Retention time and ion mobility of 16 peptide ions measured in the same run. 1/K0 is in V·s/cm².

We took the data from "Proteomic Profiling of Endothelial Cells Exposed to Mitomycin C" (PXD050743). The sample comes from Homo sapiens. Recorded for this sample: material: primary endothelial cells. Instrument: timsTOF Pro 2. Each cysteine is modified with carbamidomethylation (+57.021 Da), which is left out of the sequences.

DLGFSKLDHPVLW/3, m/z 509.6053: 53.6 min, 1/K0 0.744
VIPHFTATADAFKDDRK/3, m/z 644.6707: 23.5 min, 1/K0 0.917
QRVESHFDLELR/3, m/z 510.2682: 23.9 min, 1/K0 0.821
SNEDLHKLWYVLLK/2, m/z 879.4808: 52.6 min, 1/K0 1.147
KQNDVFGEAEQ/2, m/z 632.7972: 14.5 min, 1/K0 0.892
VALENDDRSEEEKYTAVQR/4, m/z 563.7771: 14.3 min, 1/K0 0.849
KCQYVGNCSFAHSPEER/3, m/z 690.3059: 12.1 min, 1/K0 0.940
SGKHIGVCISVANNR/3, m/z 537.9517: 14.8 min, 1/K0 0.810
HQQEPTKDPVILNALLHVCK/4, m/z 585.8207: 41.5 min, 1/K0 0.890
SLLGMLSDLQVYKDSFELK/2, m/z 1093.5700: 61.4 min, 1/K0 1.333
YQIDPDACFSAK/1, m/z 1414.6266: 26.8 min, 1/K0 1.548
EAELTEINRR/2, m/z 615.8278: 12.2 min, 1/K0 0.940
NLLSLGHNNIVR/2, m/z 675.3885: 29.8 min, 1/K0 0.997
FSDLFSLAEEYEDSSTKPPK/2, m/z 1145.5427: 52.7 min, 1/K0 1.369
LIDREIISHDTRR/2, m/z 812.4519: 12.7 min, 1/K0 1.063
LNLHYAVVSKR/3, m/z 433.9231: 16.9 min, 1/K0 0.737